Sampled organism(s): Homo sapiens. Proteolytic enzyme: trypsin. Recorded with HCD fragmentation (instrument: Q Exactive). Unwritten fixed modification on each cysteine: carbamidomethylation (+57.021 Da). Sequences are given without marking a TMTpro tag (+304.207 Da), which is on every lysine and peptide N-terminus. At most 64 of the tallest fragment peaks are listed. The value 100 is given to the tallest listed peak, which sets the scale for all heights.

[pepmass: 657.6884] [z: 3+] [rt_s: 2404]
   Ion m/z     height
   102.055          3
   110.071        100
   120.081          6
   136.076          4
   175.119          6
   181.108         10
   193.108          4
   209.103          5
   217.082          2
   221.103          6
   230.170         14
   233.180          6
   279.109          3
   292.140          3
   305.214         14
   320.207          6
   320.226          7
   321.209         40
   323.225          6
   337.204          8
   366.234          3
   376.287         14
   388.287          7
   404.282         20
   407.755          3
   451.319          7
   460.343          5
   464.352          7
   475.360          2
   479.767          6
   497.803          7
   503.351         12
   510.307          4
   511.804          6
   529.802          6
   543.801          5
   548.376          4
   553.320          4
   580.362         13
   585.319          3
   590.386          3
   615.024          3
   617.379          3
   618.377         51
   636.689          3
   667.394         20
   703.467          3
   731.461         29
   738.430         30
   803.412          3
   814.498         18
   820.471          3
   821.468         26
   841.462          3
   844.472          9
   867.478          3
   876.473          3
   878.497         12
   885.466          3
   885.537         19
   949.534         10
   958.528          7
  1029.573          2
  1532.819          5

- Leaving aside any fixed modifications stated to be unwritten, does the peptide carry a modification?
  Yes, as follows: oxidation on M5 and oxidation on M8.

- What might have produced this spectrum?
  VVDLM(ox)AHM(ox)ASKE [0.99]

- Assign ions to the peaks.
  y2 +KE at 580.362 | y3 +S at 667.394 | y4 +A at 738.430 | y5 +M(ox) at 885.466 | b1 +V at 404.282 | b2 +V at 503.351 | b3 +D at 618.377 | b4 +L at 731.461 | b5 +M(ox) at 878.497 | b6 +A at 949.534 | b7++ +H at 543.801 | y5-CH4SO at 821.468 | y6-CH4SO at 958.528 | b5-CH4SO at 814.498 | b6-CH4SO at 885.537 | a1 at 376.287 | a2 at 475.360 | a3 at 590.386 | a4 at 703.467 | internal-AH-CO at 181.108 | internal-AH at 209.103 | immonium E at 102.055 | immonium H at 110.071 | intact tag at 305.214

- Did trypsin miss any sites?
  The number of missed sites is 1: after K11.